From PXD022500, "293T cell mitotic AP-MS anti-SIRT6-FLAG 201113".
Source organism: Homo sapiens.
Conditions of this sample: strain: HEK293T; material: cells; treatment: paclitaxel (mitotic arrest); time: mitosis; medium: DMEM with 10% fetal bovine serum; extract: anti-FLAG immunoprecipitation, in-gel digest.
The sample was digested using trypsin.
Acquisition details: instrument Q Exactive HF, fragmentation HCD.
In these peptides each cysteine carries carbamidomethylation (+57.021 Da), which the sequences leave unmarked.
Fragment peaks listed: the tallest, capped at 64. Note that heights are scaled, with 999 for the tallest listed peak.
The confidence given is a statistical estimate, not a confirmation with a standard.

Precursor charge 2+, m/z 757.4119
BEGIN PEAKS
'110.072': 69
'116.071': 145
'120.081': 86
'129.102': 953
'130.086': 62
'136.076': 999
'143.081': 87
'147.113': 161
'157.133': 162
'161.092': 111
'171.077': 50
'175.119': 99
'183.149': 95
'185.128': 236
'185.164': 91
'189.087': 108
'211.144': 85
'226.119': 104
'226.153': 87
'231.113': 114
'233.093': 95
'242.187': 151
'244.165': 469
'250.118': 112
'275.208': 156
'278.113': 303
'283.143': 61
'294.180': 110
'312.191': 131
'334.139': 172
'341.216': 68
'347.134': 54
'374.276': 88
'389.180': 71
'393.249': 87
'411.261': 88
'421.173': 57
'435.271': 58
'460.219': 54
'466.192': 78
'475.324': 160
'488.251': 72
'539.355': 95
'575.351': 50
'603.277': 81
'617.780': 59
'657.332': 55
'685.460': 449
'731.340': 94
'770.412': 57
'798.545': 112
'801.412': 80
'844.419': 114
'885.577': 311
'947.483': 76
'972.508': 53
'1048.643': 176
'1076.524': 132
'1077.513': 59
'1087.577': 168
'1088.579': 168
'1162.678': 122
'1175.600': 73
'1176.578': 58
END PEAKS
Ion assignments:
147.113  y1+
275.208  y2+
374.276  y3+
475.324  y4+
685.460  y6+
798.545  y7+
885.577  y8+
1048.643  y9+
1162.678  y10+
189.087  b2+
466.192  b4+
129.102  y1-H2O+
130.086  y1-NH3+
171.077  b2-H2O+
334.139  b3-H2O+
161.092  a2+
294.180  PIT-H2O internal
312.191  PIT internal
411.261  SLPI internal
539.355  PITVK internal
136.076  imm. Y
Top candidate: STYNYSLPITVKK (90%)
PTMs: none; Calculated monoisotopic mass: 1512.8188 Da; Error: -6.3 ppm; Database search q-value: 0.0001; From protein: General transcription factor 3C polypeptide 5 (GTF3C5, Q9Y5Q8); Protein positions: 343-355; Organism: Homo sapiens